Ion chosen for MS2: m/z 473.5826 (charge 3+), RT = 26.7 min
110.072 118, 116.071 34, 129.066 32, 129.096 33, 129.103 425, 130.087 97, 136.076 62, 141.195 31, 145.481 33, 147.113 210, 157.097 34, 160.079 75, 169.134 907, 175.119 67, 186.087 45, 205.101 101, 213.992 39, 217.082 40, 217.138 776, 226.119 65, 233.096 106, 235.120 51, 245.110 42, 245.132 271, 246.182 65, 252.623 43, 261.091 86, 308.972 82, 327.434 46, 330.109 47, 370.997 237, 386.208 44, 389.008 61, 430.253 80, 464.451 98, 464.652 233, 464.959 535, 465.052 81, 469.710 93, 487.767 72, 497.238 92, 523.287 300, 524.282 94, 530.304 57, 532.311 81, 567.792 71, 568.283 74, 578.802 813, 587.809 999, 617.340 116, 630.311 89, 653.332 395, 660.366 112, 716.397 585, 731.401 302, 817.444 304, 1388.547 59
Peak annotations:
mz,ion
147.113,y1 +K
246.182,y2 +V
532.311,y5 +TGQ
660.366,y6 +Q
731.401,y7 +A
430.253,y8++ +K
487.767,y9++ +D
523.287,y10++ +A
587.809,y11++ +E
653.332,y12++ +M
245.132,b2 +LM
129.103,y1-H2O
130.087,y1-NH3
578.802,y11-H2O++
217.138,a2
186.087,internal-GQ
233.096,internal-ME-CO
261.091,internal-ME
Peptide candidates:
1) LMEADKAQTGQVK	high, 99%
Calculated monoisotopic mass: 1417.7235 Da
Mass error: +1.7 ppm
Matched intensity: 52%
Bonds covered: 10 of 12
Protein's organism: Homo sapiens
Precursor neutral mass: 1417.726 Da

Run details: Material from Homo sapiens was analysed. Digestion was done with trypsin. How were the ions fragmented? By HCD.